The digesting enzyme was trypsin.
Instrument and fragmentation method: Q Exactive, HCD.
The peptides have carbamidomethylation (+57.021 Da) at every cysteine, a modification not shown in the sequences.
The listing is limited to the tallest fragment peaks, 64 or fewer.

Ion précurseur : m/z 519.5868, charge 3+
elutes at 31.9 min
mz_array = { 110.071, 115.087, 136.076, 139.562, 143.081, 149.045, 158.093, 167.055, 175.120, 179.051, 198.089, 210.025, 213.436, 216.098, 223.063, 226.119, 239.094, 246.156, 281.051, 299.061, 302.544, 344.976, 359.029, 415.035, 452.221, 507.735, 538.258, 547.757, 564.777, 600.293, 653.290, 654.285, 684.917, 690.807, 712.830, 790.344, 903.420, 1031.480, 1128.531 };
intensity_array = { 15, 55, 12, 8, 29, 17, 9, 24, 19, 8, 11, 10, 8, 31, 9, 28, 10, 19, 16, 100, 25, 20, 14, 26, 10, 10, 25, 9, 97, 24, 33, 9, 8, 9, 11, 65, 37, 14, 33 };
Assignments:
175.120 y1 +R
246.156 y2 +A
538.258 y4 +YE
653.290 y5 +D
790.344 y6 +H
903.420 y7 +L
452.221 y7^2+
1031.480 y8 +Q
1128.531 y9 +P
564.777 y9^2+
600.293 y10^2+ +A
143.081 b2 +AA
158.093 y1-17
507.735 y8-17^2+
226.119 b3-18
115.087 a2
198.089 int TN-18
216.098 int TN
110.071 imm. H
136.076 imm. Y
Candidates, best first:
* AATNAPQLHDYEAR [99%]
Mods: none | Precursor mass error: +0.4 ppm | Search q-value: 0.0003 | Measured neutral mass: 1555.739 Da | Order not shown by the fragments: T3-N4, Y11-E12